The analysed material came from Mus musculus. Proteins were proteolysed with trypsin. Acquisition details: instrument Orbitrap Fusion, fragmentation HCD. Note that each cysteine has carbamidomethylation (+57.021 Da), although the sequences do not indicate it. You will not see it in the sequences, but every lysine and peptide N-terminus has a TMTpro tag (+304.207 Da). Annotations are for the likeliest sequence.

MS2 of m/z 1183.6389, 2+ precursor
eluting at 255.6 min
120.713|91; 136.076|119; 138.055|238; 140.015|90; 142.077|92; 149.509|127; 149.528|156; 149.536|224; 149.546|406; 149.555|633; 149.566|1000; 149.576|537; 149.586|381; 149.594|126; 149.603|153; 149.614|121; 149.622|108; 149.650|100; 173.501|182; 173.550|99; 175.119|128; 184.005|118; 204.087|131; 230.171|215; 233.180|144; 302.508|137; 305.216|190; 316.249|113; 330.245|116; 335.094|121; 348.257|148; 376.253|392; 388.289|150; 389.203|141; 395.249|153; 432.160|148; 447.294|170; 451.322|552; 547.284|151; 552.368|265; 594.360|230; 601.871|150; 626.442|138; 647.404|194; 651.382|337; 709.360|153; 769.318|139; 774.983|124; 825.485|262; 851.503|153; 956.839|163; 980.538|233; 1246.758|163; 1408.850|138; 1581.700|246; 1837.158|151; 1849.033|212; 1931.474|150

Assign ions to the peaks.
y1 (451.32), y2 (552.37), y4 (825.49), b1 (376.25), b2 (447.29), b3 (594.36), b4 (651.38), b6 (851.50), b7 (980.54), a1 (348.26), intact tag (305.22)

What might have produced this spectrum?
AAFGLSEAGFNTACLTK
Probability correct: 0.99

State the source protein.
Succinate dehydrogenase [ubiquinone] flavoprotein subunit, mitochondrial (Sdha, Q8K2B3), residues 76 to 92.